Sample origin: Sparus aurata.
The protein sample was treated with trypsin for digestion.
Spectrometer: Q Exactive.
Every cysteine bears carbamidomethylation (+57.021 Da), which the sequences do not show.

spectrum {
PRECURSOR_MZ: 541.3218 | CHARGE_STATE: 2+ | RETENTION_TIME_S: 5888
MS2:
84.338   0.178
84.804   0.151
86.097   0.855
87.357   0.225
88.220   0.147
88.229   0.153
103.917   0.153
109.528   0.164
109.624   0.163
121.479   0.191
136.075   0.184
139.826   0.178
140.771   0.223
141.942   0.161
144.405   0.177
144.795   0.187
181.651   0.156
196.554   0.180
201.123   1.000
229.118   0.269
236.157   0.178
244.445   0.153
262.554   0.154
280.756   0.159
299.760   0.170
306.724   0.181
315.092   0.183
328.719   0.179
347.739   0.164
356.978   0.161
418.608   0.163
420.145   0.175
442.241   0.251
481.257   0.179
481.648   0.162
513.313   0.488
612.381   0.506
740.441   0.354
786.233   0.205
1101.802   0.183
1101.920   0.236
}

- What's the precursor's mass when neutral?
  1080.629 Da, from (m/z − 1.00728) × 2.

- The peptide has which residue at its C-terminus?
  The residue is arginine (R).

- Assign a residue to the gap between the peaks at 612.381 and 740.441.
  Gap 128.060: glutamine (Q), residue mass 128.059.

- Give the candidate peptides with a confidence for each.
  DILQVQLPR
Est. probability: 99%

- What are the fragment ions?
  86.097	L/I immonium
201.123	a2+
229.118	b2+
513.313	y4+
612.381	y5+
740.441	y6+

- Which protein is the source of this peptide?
  Probable imidazolonepropionase (AMDHD1, A0A671WWB4), residues 206 to 214.

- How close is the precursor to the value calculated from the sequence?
  A theoretical m/z of 541.3218 puts the error at -0.1 ppm.

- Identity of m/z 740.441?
  m/z 740.441 is y6+: the last 6 residues (QVQLPR), charge 1+.